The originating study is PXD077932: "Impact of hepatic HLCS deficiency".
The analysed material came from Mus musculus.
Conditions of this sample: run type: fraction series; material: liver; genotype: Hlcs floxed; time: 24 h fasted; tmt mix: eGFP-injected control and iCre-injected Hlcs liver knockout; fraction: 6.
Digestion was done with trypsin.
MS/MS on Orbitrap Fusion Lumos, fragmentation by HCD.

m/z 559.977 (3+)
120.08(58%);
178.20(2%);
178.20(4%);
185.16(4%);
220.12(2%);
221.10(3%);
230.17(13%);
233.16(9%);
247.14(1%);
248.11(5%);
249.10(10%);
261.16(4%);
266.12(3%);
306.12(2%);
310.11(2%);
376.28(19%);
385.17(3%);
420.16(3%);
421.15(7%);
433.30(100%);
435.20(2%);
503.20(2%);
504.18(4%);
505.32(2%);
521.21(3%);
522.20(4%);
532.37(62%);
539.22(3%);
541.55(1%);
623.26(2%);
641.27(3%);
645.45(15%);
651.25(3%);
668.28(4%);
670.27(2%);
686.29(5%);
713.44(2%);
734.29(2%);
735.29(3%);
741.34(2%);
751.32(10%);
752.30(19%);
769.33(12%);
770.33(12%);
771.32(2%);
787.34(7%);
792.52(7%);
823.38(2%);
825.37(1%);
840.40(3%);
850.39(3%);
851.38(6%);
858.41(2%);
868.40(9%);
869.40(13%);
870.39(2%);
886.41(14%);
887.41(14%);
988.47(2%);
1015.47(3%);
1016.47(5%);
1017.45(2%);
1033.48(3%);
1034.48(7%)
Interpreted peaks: y1 +K[TMT6plex] = 376.28, y2 +G = 433.30, y3 +V = 532.37, y4 +L = 645.45, y5 +F = 792.52, b2 +QH = 266.12, b5 +GDT = 539.22, b6 +F = 686.29, b7 +T = 787.34, b8 +V = 886.41, b9 +F = 1033.48, b2-H2O = 248.11, b2-NH3 = 249.10, b3-NH3 = 306.12, b4-H2O = 420.16, b4-NH3 = 421.15, b5-H2O = 521.21, b5-NH3 = 522.20, b6-H2O = 668.28, b7-H2O = 769.33, b7-H2O++ = 385.17, b8-H2O = 868.40, b9-H2O = 1015.47, a8 = 858.41, internal FL-CO = 233.16, internal VF = 247.14, internal FL = 261.16, internal HGD = 310.11, F immonium = 120.08, whole tag = 230.17, b8 iso1 = 887.41
Leading candidate: QHGDTFTVFLVGK[TMT6plex], 0.99
Theoretical neutral mass: 1676.9089 Da | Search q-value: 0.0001